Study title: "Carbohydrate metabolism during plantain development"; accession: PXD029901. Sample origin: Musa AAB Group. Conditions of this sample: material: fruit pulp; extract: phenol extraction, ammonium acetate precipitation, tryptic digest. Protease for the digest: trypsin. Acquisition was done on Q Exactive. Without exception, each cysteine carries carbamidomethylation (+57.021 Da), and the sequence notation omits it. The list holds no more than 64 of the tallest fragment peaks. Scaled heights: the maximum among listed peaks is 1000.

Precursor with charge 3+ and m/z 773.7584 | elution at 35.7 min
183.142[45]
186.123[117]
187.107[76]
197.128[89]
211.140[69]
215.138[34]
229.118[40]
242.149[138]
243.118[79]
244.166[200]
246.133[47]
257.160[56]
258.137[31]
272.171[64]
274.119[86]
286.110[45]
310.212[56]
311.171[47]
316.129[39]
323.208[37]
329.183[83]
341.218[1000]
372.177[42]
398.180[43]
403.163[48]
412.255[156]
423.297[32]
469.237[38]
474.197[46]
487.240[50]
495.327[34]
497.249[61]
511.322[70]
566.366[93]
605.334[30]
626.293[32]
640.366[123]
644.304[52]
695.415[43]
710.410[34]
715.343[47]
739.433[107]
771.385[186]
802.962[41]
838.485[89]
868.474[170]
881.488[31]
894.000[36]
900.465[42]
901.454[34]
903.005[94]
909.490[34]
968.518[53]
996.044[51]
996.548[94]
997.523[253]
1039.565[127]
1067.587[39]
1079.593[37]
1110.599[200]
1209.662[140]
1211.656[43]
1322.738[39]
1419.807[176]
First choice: AAVSWEAGKPLVIEEVEVAPPK [secure, 99%]
Mods: none; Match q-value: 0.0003
Assignments:
mz,ion
186.123,int GK
187.107,int VS
229.118,int EV
242.149,b3
244.166,y2
257.160,int AGK
274.119,int SW
310.212,int PLV
311.171,b4-H2O
316.129,int WE
323.208,y3-H2O
329.183,b4
341.218,y3
372.177,int IEE
403.163,int SWE
412.255,y4
423.297,int PLVI
474.197,int SWEA
497.249,b5-H2O
511.322,y5
605.334,b12++
626.293,b6-H2O
640.366,y6
644.304,b6
710.410,y13++
715.343,b7
739.433,y7
802.962,y15++
838.485,y16++
868.474,y8
894.000,y17-H2O++
900.465,b9
903.005,y17++
996.044,y18++
996.548,y18++ 13C
1039.565,y19++
1110.599,b11
1209.662,b12
1322.738,b13
1419.807,y13